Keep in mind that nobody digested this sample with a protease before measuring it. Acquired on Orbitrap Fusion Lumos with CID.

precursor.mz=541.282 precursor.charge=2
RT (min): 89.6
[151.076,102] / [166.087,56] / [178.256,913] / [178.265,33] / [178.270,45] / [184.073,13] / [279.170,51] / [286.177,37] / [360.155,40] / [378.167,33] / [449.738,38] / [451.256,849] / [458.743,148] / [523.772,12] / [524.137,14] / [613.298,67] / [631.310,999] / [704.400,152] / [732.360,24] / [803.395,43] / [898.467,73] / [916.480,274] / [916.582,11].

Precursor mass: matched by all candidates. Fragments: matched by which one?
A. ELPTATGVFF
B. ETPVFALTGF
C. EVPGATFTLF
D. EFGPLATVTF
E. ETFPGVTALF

It's E: ETFPGVTALF. The b and y ions that match come to 2 for A, 2 for B, 4 for C, 2 for D and 9 for E.

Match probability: 99%
Peak annotations: 166.087 = y1 | 279.170 = y2 | 286.177 = int(TAL) | 360.155 = b3-H2O | 378.167 = b3 | 451.256 = y4 | 613.298 = b6-H2O | 631.310 = b6 | 704.400 = y7 | 732.360 = b7 | 803.395 = b8 | 898.467 = b9-H2O | 916.480 = b9